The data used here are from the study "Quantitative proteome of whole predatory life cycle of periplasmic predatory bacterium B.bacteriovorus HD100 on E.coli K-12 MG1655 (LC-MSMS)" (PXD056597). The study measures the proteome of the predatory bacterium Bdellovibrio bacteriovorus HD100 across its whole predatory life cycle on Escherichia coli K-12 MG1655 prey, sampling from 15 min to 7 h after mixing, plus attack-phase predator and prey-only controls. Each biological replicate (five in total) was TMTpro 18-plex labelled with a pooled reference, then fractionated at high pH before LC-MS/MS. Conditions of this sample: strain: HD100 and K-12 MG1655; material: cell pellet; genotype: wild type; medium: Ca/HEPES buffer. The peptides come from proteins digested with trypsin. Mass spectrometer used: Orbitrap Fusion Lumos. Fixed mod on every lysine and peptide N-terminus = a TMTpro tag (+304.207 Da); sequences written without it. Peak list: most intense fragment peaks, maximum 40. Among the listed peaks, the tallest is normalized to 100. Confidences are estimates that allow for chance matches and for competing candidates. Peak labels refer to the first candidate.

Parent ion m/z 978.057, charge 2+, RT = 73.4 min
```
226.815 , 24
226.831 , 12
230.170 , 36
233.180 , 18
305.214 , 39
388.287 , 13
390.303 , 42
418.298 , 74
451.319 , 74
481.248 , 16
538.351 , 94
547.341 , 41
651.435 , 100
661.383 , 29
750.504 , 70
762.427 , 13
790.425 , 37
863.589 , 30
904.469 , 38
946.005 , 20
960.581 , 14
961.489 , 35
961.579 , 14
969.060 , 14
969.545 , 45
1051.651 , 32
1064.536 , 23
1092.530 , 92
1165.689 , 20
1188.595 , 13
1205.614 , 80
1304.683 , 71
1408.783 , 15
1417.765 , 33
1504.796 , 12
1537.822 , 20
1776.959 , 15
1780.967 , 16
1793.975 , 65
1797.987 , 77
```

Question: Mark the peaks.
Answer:
y3	651.44
y2	538.35
b7	1092.53
b8	1205.61
y1	451.32
b1	418.30
b9	1304.68
y4	750.50
precursor-NH3^2	969.55
a1	390.30
b2	547.34
tag ion	305.21
b5	904.47
b4	790.43
b6	961.49
b10	1417.77
y7	1051.65
y5	863.59
b3	661.38
a7	1064.54
y11	1537.82
y8	1165.69
y10	1408.78
precursor-H2O^2	969.06
b8-NH3	1188.60
a4	762.43
b11	1504.80

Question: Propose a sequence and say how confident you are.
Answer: {"IENENGMIVLSK": "99%"}

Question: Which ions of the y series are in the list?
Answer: y1, y2, y3, y4, y5, y7, y8, y10 and y11.